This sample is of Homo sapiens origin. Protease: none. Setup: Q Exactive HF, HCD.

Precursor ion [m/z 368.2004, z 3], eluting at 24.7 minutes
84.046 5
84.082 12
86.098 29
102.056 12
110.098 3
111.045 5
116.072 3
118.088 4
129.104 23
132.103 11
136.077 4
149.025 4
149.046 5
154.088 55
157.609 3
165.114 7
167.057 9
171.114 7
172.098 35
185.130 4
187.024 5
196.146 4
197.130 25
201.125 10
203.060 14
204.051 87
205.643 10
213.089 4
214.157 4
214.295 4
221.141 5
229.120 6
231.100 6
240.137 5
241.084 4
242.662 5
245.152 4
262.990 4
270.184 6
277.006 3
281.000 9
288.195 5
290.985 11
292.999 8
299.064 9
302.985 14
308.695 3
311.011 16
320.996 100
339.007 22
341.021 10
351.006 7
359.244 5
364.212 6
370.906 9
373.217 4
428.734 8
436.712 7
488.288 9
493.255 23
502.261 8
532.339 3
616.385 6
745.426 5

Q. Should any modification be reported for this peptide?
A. No modifications to list.

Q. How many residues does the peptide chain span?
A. 9 amino acid residues.

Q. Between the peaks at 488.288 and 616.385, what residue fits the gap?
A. Measured gap 128.097 versus residue mass 128.095: a match to lysine (K).

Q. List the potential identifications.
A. VEEEKERAL
Assignment confidence: 0.99

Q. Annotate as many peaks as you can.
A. immonium E-H2O (84.046) | immonium K-NH3 (84.082) | immonium L/I (86.098) | immonium E (102.056) | y1 (132.103) | y2-H2O (185.130) | a2 (201.125) | b2 (229.120) | y5++ (308.695) | y3 (359.244) | y6-H2O++ (364.212) | y6++ (373.217) | y7-H2O++ (428.734) | y4 (488.288) | y8-H2O++ (493.255) | y8++ (502.261) | y5 (616.385) | y6 (745.426)

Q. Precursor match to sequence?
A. The calculated m/z equals 368.1961; accordingly, the error equals +11.6 ppm.